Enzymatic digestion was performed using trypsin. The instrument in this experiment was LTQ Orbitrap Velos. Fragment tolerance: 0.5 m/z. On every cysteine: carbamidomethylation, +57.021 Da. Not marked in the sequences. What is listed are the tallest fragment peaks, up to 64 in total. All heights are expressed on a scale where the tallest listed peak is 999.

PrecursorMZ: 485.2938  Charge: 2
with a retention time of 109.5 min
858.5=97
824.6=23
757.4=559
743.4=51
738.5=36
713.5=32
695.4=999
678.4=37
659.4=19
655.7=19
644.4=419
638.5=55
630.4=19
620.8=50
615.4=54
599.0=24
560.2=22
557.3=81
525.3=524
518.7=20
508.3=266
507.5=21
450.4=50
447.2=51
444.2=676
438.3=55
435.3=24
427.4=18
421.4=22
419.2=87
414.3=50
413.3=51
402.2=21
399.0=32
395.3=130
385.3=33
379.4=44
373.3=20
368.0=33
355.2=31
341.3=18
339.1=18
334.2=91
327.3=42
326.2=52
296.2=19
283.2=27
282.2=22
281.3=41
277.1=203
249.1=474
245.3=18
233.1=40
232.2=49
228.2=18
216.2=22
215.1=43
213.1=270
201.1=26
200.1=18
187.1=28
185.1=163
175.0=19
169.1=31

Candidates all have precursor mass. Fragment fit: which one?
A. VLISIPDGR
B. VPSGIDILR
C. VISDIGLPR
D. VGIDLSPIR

VLISIPDGR, candidate A. Matches (b and y ions) = 12 for A, 3 for B, 6 for C and 3 for D.

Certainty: firm
Peaks accounted for: 232.2 -> y2 | 444.2 -> y4 | 557.3 -> y5 | 644.4 -> y6 | 757.4 -> y7 | 213.1 -> b2 | 326.2 -> b3 | 413.3 -> b4 | 738.5 -> b7 | 215.1 -> y2-NH3 | 395.3 -> b4-H2O | 508.3 -> b5-H2O | 185.1 -> a2 | 385.3 -> a4